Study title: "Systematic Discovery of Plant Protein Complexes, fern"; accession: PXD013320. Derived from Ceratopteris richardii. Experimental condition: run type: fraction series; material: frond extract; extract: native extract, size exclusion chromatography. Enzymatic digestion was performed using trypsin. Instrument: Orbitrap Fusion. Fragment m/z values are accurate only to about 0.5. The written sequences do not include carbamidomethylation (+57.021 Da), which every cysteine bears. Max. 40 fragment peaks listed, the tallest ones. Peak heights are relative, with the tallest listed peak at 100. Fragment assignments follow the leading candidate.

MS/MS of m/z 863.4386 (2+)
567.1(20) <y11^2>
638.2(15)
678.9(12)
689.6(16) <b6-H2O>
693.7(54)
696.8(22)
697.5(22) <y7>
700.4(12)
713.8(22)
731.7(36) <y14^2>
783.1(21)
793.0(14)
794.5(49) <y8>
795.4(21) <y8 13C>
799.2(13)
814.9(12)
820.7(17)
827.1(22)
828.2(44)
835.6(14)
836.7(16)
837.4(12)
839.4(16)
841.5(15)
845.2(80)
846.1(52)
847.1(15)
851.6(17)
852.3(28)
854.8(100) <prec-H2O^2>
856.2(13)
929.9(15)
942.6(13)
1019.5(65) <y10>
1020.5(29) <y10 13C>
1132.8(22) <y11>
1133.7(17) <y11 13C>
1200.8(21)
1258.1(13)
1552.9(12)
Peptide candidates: {"YTLTDLPKPEGGSYGK": "90%"}
PTMs: none
Error: +0.3 ppm
Explained intensity: 39%
Bond coverage: 5 of 15
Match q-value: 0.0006
Protein match: Aconitate hydratase (KP509_20G029300, A0A8T2SEQ8)
Residues: 98-113
Observed mass: 1724.863 Da